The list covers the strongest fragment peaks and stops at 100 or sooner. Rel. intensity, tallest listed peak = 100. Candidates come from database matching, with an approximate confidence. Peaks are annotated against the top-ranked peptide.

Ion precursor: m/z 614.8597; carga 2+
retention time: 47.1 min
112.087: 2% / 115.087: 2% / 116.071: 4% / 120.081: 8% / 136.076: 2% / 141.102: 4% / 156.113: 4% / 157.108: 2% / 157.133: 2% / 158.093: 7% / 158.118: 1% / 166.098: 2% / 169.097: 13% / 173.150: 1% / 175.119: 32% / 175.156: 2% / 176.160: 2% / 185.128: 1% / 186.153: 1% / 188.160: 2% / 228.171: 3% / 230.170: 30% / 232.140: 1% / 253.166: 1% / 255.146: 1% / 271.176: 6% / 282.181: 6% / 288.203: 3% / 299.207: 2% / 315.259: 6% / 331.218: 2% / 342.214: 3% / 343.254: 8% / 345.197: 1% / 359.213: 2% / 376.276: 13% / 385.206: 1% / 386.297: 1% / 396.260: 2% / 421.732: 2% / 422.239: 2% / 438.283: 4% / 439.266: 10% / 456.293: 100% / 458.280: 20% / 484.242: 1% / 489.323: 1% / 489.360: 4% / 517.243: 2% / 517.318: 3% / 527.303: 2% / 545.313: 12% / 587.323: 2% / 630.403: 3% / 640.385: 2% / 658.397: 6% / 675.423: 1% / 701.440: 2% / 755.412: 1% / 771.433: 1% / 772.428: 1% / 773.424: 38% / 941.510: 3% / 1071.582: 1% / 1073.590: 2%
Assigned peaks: y1 +R at 175.119; y2 +L at 288.203; y4 +PA at 456.293; y7 +SID at 771.433; b1 +[TMT6plex]-L at 343.254; b2 +D at 458.280; b3 +S at 545.313; b4 +I at 658.397; b5 +D at 773.424; b7 +PA at 941.510; y1-H2O at 157.108; y1-NH3 at 158.093; y2-NH3 at 271.176; y3-NH3 at 342.214; y4-H2O at 438.283; y4-NH3 at 439.266; b3-H2O at 527.303; b4-H2O at 640.385; b5-H2O at 755.412; a1 at 315.259; a3 at 517.318; a4 at 630.403; internal PA-CO at 141.102; internal AL-CO at 157.133; internal PA at 169.097; internal AL at 185.128; internal PAL at 282.181; imm. R-NH3 at 112.087; cleaved tag at 230.170
Likeliest peptide: [TMT6plex]-LDSIDPALR
Reliability: near certain
Calculated monoisotopic mass: 1227.7026 Da
Matched intensity: 80%
Cleavages seen: 7 of 8
Neutral mass: 1227.705 Da

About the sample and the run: organism=Mus musculus. Sample conditions: strain: C57BL/6 background; material: tibialis anterior muscle; health: mixed: healthy and Duchenne muscular dystrophy models; time: 80 weeks of age; multiplexed genotypes: wild type, mdx, mdx52 (3 mice each); fraction: IEF fraction 19. Proteolysis was carried out with trypsin. Fragmentation by HCD; spectra measured on Q Exactive.